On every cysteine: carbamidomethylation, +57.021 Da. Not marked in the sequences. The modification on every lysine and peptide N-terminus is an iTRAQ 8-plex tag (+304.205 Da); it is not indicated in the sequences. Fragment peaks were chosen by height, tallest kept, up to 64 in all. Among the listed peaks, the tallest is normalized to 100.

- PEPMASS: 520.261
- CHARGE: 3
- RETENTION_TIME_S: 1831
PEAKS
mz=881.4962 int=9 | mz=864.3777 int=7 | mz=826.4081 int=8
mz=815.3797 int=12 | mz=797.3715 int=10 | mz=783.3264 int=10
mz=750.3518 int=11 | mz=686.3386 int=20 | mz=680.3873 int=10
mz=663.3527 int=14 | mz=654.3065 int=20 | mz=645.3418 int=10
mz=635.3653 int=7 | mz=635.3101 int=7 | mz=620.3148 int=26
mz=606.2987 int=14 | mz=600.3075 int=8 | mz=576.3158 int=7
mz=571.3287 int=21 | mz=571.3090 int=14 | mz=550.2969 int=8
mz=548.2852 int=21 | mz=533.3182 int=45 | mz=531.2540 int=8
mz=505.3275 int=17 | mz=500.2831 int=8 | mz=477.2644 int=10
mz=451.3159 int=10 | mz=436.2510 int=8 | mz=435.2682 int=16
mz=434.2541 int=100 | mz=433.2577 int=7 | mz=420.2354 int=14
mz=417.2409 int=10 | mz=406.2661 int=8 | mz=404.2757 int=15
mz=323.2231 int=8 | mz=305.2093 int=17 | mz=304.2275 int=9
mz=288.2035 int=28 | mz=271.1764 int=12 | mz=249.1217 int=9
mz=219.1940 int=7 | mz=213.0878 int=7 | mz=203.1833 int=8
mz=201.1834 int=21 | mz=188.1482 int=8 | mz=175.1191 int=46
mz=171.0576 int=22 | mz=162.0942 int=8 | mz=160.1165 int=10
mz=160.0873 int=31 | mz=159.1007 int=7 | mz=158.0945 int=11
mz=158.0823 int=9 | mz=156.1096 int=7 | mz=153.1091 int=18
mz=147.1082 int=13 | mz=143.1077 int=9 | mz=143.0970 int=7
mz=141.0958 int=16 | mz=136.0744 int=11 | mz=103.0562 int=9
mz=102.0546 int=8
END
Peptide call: EVFEDAM[Oxidation]EIR (99%)
Formula: C60[13C]7H107N16[15N]O23S
Explained intensity: 40%
Bonds covered: 8 of 9
Species: Mus musculus
Measured neutral mass: 1557.761 Da
Residues the ladder does not order: A6-M7
Peak labels: b1 at 434.2541 | y1 at 175.1191 | b2 at 533.3182 | y2 at 288.2035 | y6-CH4SO at 686.3386 | a2 at 505.3275 | cleaved tag at 305.2093 | y2-NH3 at 271.1764 | y7-CH4SO at 815.3797 | y6 at 750.3518 | y1-NH3 at 158.0945 | b3 at 680.3873 | y3 at 417.2409 | a1 at 406.2661 | y4-CH4SO at 500.2831 | imm E at 102.0546 | y5 at 635.3101

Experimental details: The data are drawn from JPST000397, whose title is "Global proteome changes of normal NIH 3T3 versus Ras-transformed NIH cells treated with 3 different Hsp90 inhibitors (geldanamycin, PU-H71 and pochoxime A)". organism=Mus musculus. Sample conditions: material: cultured fibroblast cells; time: 24 h treatment; medium: DMEM with 10% fetal bovine serum; mixed in run: normal NIH-3T3 and Ras-transformed NIH-3T3 cells treated with vehicle (DMSO), geldanamycin, PU-H71 or pochoxime A. The enzyme used for digestion was trypsin. The mass spectrometer used for acquisition was TripleTOF 5600.